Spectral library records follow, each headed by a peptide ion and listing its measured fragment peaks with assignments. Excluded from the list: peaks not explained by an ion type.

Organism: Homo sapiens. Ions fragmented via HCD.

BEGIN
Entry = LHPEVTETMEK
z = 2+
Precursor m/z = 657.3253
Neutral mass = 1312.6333
{110.072, 80} "Imm-H"
{129.103, 13} "y1-H2O+"
{147.113, 15} "y1+"
{223.156, 164} "a2+"
{227.103, 30} "int PE"
{251.151, 864} "b2+"
{258.146, 16} "y2-H2O+"
{261.091, 14} "int ME"
{276.156, 15} "y2+"
{326.172, 31} "int PEV"
{407.197, 14} "y3+"
{508.245, 41} "y4+"
{532.254, 80} "y9++"
{556.265, 18} "int PEVTE"
{591.779, 26} "y10-H2O++"
{600.783, 64} "y10++"
{637.290, 16} "y5+"
{738.332, 31} "y6+"
{837.403, 43} "y7+"
{966.449, 28} "y8+"
{1045.490, 37} "y9-H2O+"
{1063.500, 999} "y9+"
{1167.539, 10} "b10+"
END
P(correct): 99%

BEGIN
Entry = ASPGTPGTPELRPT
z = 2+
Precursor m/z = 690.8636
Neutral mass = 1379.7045
{127.087, 17} "int PG-CO"
{131.082, 54} "a2+"
{155.082, 240} "int PG"
{159.077, 91} "b2+"
{217.119, 33} "y2+"
{228.135, 69} "a3+"
{238.120, 160} "b3-H2O+"
{242.115, 231} "int SPG"
{256.130, 404} "b3+"
{313.153, 17} "b4+"
{343.163, 22} "int SPGT"
{373.221, 26} "y3+"
{386.205, 15} "a5+"
{396.190, 62} "b5-H2O+"
{398.224, 53} "y7-H2O++"
{407.228, 23} "y7++"
{414.200, 35} "b5+"
{475.261, 67} "y9-H2O++"
{484.266, 147} "y9++"
{486.306, 94} "y4+"
{493.243, 36} "b6-H2O+"
{511.257, 31} "b6+"
{525.785, 140} "y10-H2O++"
{534.791, 23} "y10++"
{554.295, 25} "y11-H2O++"
{602.823, 55} "y12-H2O++"
{611.828, 63} "y12++"
{615.352, 17} "y5+"
{712.403, 370} "y6+"
{813.452, 72} "y7+"
{870.474, 117} "y8+"
{949.515, 38} "y9-H2O+"
{950.503, 18} "y9-NH3+"
{967.526, 999} "y9+"
{1068.573, 37} "y10+"
{1107.586, 20} "y11-H2O+"
{1125.596, 101} "y11+"
{1222.649, 33} "y12+"
END
P(correct): 99%

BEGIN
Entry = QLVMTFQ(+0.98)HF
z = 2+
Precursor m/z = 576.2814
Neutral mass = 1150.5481
{110.072, 697} "Imm-H"
{120.081, 170} "Imm-F"
{203.121, 122} "int VM-CO"
{214.155, 488} "a2+"
{224.139, 680} "b2-H2O+"
{225.123, 145} "b2-NH3+"
{231.115, 60} "int VM"
{233.095, 73} "int MT"
{242.150, 158} "b2+"
{267.109, 194} "int Q(+0.98)H"
{285.134, 244} "y2-H2O+"
{303.145, 999} "y2+"
{323.208, 301} "b3-H2O+"
{324.190, 394} "b3-NH3+"
{341.219, 153} "b3+"
{414.176, 270} "y3-H2O+"
{432.187, 178} "y3+"
{454.247, 73} "b4-H2O+"
{515.226, 161} "int TFQ(+0.98)H"
{555.299, 58} "b5-H2O+"
{579.256, 164} "y4+"
{662.292, 57} "y5-H2O+"
{680.302, 369} "y5+"
{793.333, 85} "y6-H2O+"
{811.347, 254} "y6+"
{831.405, 265} "b7-H2O+"
{910.415, 183} "y7+"
END
P(correct): 99%

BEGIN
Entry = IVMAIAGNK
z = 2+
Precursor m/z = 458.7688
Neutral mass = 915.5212
{129.066, 66} "int AG"
{129.103, 121} "y1-H2O+"
{147.113, 41} "y1+"
{157.134, 29} "int AI-CO"
{175.091, 53} "int MA-CO"
{185.131, 47} "int AI"
{185.165, 999} "a2+"
{203.086, 98} "int MA"
{213.160, 394} "b2+"
{242.150, 33} "int IAG"
{244.130, 39} "y2-NH3+"
{261.157, 87} "y2+"
{302.155, 34} "int VMA"
{316.170, 100} "int MAI"
{318.178, 179} "y3+"
{344.203, 30} "b3+"
{372.187, 45} "y4-NH3+"
{389.215, 290} "y4+"
{502.300, 188} "y5+"
{573.337, 235} "y6+"
{687.351, 25} "y7-NH3+"
{704.377, 586} "y7+"
{803.445, 56} "y8+"
END
P(correct): 99%